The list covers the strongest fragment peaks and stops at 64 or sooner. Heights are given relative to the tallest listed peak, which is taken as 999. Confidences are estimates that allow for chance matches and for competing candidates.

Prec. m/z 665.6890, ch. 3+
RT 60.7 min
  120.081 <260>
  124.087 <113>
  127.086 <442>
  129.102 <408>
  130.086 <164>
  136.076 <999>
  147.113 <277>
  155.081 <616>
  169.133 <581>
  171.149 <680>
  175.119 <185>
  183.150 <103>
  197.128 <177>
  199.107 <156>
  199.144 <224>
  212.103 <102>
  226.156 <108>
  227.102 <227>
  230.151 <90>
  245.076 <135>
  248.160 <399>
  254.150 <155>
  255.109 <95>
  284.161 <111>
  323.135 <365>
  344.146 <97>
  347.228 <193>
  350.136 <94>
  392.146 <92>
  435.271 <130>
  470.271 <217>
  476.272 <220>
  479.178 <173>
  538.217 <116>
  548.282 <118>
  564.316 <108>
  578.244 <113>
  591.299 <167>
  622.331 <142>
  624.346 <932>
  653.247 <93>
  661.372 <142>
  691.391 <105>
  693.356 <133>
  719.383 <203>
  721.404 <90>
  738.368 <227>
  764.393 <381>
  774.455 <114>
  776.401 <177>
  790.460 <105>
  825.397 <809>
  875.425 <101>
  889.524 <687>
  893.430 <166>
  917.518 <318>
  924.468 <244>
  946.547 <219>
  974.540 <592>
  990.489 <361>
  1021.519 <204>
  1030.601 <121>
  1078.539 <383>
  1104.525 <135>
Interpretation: VVDRPGPPVGPVSFDEVTK (confidence 99%)
Modifications: none | Formula: C90H143N23O28 | Calculated monoisotopic mass: 1994.0473 Da | Precursor error: -1.1 ppm | Explained intensity: 66% | From protein: Titin (TTN, Q8WZ42)
Peak annotations:
120.08,immonium F
127.09,int PG-28
129.10,y1-18
130.09,y1-17
147.11,y1
155.08,int PG
169.13,int PV-28
171.15,a2
197.13,int PV
199.14,b2
230.15,y2-18
245.08,int DE
248.16,y2
254.15,int PVG
284.16,int PVS
344.15,int DEV
347.23,y3
350.14,int SFD
392.15,int FDE
470.27,b4
476.27,y4
479.18,int SFDE
591.30,y5
624.35,b6
721.40,b7
738.37,y6
825.40,y7
889.52,a9
917.52,b9
924.47,y8
946.55,a10
974.54,b10
1021.52,y9
1078.54,y10

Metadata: The sample was prepared from Homo sapiens. Experimental condition: clinical group: histologically normal; time: adult; material: heart; extract: basic reversed-phase peptide fractionation; method: basic reversed-phase fractionation, LTQ Orbitrap Elite; fraction: 11. Dissociation method: HCD.